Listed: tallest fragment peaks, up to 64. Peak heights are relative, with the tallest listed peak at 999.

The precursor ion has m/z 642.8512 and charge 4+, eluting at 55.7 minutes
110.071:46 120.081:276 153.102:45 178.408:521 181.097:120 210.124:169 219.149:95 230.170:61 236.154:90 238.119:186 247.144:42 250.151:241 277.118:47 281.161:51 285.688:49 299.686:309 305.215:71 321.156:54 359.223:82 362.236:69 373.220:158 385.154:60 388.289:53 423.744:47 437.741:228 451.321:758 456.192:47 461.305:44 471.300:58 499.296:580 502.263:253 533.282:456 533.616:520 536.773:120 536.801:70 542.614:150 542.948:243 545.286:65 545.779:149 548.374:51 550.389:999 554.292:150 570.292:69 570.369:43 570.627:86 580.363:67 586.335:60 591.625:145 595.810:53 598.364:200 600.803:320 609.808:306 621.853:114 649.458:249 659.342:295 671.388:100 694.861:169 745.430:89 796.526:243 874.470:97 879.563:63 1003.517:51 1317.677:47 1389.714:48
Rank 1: [TMTpro]-GHVFEESQVAGT[Dehydrated]PM[Oxidation]FVVK[TMTpro] (prob. 0.85)
PTMs: a TMTpro tag on the N-terminus, dehydration on T12, oxidation on M14 and a TMTpro tag on K18; Chemical formula: C105[13C]14H184N24[15N]4O32S; Calculated monoisotopic mass: 2567.3703 Da; Precursor mass error: +2.1 ppm; Share of listed intensity explained: 66%; Backbone bonds with an ion: 14 of 17; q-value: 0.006; From protein: Elongation factor 2 (EEF2, P13639); Location: 768-785; Protein's organism: Homo sapiens; Observed mass: 2567.376 Da
Peak annotations: 110.071 = imm H | 120.081 = imm F | 153.102 = internal-T[Dehydrated]P-CO | 181.097 = internal-T[Dehydrated]P | 219.149 = internal-VF-CO | 238.119 = internal-GT[Dehydrated]P | 247.144 = internal-VF | 250.151 = b2 2+ | 277.118 = internal-FE | 299.686 = b3 2+ | 305.215 = tag ion | 362.236 = b1 | 373.220 = b4 2+ | 385.154 = internal-GT[Dehydrated]PM[Oxidation] | 437.741 = b5 2+ | 451.321 = y1 | 471.300 = a2 | 499.296 = b2 | 502.263 = b6 2+ | 536.773 = b7-H2O 2+ | 545.779 = b7 2+ | 550.389 = y2 | 570.369 = a3 | 598.364 = b3 | 600.803 = b8-H2O 2+ | 609.808 = b8 2+ | 649.458 = y3 | 659.342 = b9 2+ | 694.861 = b10 2+ | 745.430 = b4 | 796.526 = y4 | 874.470 = b5 | 879.563 = y5-CH4SO | 1003.517 = b6 | 1317.677 = b9

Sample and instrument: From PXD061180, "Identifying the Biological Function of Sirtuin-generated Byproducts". Sample from Homo sapiens. Recorded for this sample: strain: HCT116; material: cell lysate; extract: soluble fraction after 48-58 °C heat gradient; multiplexed treatments: water control, O-acetyl-ADP-ribose, ADP-ribose, nicotinamide, NAD, AMP (1 mM each). Digestion enzyme: trypsin. Which instrument and fragmentation? Orbitrap Fusion Lumos and HCD.